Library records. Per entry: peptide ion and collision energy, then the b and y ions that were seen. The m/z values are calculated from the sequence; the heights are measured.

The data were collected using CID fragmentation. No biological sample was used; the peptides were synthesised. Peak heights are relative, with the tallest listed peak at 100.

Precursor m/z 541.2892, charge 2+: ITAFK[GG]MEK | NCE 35
(215.139,9) b2|(276.155,5) y2|(325.171,1) y4^2+|(338.195,2) b5^2+|(403.715,3) b6^2+|(407.196,14) y3|(433.245,12) b4|(434.223,4) y6^2+
(468.236,3) b7^2+|(484.747,100) y7^2+|(649.334,28) y4|(675.382,8) b5|(796.402,1) y5|(806.423,2) b6|(935.466,21) b7|(968.487,8) y7

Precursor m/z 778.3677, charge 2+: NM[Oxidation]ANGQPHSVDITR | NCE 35
(262.086,6) b2|(276.167,3) y2|(333.123,3) b3|(389.251,14) y3|(447.166,2) b4|(504.187,17) b5|(603.346,6) y5|(612.310,3) y11^2+
(632.246,12) b6|(647.829,8) y12^2+|(690.378,15) y6|(691.312,3) b13^2+|(721.346,6) y13^2+|(729.298,5) b7|(827.437,3) y7|(866.357,6) b8
(924.490,100) y8|(953.389,4) b9|(1052.548,12) y9|(1109.570,11) y10|(1167.485,13) b11|(1223.613,7) y11|(1280.569,2) b12|(1294.650,6) y12
(1381.616,3) b13

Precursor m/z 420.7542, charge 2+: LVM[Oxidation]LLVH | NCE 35
(156.077,5) y1|(213.160,27) b2|(255.145,5) y2|(314.678,11) y5^2+|(360.195,14) b3|(364.212,14) y6^2+|(368.229,7) y3|(473.279,6) b4
(481.313,17) y4|(586.363,5) b5|(628.349,100) y5|(685.432,4) b6|(727.417,5) y6

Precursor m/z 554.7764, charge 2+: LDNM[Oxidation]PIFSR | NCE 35
(175.119,13) y1|(229.118,4) b2|(262.151,21) y2|(343.161,9) b3|(383.699,4) y6^2+|(409.219,34) y3|(440.721,26) y7^2+|(490.197,40) b4
(498.234,15) y8^2+|(522.303,36) y4|(587.249,4) b5|(619.356,100) y5|(700.333,8) b6|(766.392,9) y6|(847.402,4) b7|(880.435,8) y7
(934.434,8) b8|(995.461,4) y8

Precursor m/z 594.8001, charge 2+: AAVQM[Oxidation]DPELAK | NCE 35
(218.150,11) y2|(242.150,11) b3|(331.234,9) y3|(370.208,9) b4|(460.277,2) y4|(474.229,54) y8^2+|(517.244,15) b5|(523.763,100) y9^2+
(557.329,51) y5|(559.282,11) y10^2+|(632.271,28) b6|(672.356,33) y6|(819.392,52) y7|(858.366,9) b8|(947.450,38) y8|(971.450,22) b9
(1042.487,25) b10|(1046.519,5) y9

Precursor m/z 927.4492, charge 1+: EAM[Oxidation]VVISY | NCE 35
(348.122,5) b3|(447.191,11) b4|(546.259,57) b5|(580.334,2) y5|(659.343,100) b6|(727.370,3) y6|(746.375,60) b7

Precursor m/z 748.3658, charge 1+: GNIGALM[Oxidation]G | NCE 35
(223.075,5) y2|(336.159,58) y3|(407.196,16) y4|(413.214,12) b5|(464.217,72) y5|(526.298,58) b6|(577.301,100) y6|(673.334,98) b7
(691.344,5) y7

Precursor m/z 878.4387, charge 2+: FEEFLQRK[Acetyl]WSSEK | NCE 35
(276.155,4) y2|(277.118,10) b2|(363.187,17) y3|(406.161,14) b3|(450.219,36) y4|(475.740,2) b7^2+|(545.786,4) y8^2+|(553.229,4) b4
(560.793,3) b8^2+|(602.328,7) y9^2+|(636.299,28) y5|(653.833,11) b9^2+|(666.313,4) b5|(675.862,53) y10^2+|(697.349,11) b10^2+|(740.865,100) b11^2+
(794.372,3) b6|(805.386,17) b12^2+|(806.404,22) y6|(950.473,23) b7|(962.505,32) y7|(1090.564,25) y8|(1120.579,44) b8|(1203.648,17) y9
(1306.658,86) b9|(1350.716,10) y10|(1393.690,38) b10|(1479.759,5) y11|(1480.722,21) b11|(1608.802,5) y12|(1609.765,46) b12

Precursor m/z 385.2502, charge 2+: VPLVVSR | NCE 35
(197.128,7) b2|(262.151,2) y2|(287.190,2) y5^2+|(310.213,7) b3|(335.716,100) y6^2+|(361.219,13) y3|(409.281,4) b4|(460.288,13) y4
(573.372,23) y5|(670.425,6) y6